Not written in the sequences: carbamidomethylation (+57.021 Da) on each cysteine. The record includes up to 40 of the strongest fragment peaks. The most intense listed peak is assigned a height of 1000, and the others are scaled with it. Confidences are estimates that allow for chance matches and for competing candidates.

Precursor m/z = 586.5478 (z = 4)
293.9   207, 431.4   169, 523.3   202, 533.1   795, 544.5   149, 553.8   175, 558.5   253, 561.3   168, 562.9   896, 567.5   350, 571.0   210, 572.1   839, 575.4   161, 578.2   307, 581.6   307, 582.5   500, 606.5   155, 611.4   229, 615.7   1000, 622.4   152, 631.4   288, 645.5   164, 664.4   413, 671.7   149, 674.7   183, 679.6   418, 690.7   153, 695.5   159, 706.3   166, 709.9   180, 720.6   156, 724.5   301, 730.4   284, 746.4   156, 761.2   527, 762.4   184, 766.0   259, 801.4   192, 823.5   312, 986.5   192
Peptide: TDHGAEIVYKSPTVSGDASPRR
Posterior probability: 99%
Could also be: -
Mods: none
Formula: C99H159N31O35
Calculated mass: 2342.1615 Da
Precursor error: +0.3 ppm
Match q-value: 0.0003
Source protein: Microtubule-associated protein (LOC110082048, A0ABM5GRP7)
Position in protein: 578-599
Order taken from the database: T1-D2, G4-E6, P12-D17, A18-R22
Fragment matches:
  615.7 y12++
  572.1 y11++
  761.2 y14++
  679.6 y13++
  664.4 y19+++
  823.5 b8+
  724.5 b7+
  611.4 b6+
  293.9 y5++
  986.5 b9+
  709.9 y20+++
  706.3 b7-H2O+
  606.5 y12-H2O++

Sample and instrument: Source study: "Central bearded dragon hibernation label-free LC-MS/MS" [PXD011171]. Organism(s): Pogona vitticeps. The sample was digested using trypsin. The peptides were measured on Orbitrap Fusion Lumos. MS2 resolution: low (0.5 m/z tolerance).